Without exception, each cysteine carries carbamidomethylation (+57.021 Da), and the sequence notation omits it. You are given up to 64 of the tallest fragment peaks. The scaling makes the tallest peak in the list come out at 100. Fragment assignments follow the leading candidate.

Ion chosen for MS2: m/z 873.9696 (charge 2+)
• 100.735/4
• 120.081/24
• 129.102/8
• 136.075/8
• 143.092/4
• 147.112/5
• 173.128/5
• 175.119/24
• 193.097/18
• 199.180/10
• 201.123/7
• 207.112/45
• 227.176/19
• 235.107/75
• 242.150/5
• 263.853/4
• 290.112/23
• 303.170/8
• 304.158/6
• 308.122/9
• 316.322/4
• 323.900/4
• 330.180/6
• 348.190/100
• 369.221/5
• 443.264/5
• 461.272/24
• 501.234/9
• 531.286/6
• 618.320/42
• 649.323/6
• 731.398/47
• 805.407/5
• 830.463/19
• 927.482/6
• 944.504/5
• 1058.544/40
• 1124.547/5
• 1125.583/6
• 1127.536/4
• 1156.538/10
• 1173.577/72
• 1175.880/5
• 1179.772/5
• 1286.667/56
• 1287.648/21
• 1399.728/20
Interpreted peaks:
  120.081 imm F
  173.128 int(IS-CO)
  175.119 y1
  199.180 int(IL-CO)
  201.123 int(IS)
  207.112 a2
  227.176 int(IL)
  235.107 b2
  304.158 y2
  330.180 b3-H2O
  348.190 b3
  443.264 b4-H2O
  461.272 b4
  531.286 y4
  618.320 y5
  731.398 y6
  830.463 y7
  927.482 y8-NH3
  944.504 y8
  1058.544 y9
  1156.538 y10-NH3
  1173.577 y10
  1286.667 y11
  1399.728 y12
Plausible peptides:
1) SFILLDNNVISNLER	0.99
Modifications: none; Cleavages seen: 12 of 14; Observed mass: 1745.925 Da

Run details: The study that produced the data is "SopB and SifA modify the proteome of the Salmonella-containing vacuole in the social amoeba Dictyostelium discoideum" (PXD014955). Species in the dataset: Dictyostelium discoideum and Salmonella enterica subsp. enterica serovar Typhimurium str. 14028S. Sample conditions: fraction: gel slice 3. The digesting enzyme was trypsin. Tandem mass spectra were obtained on Q Exactive by means of HCD fragmentation.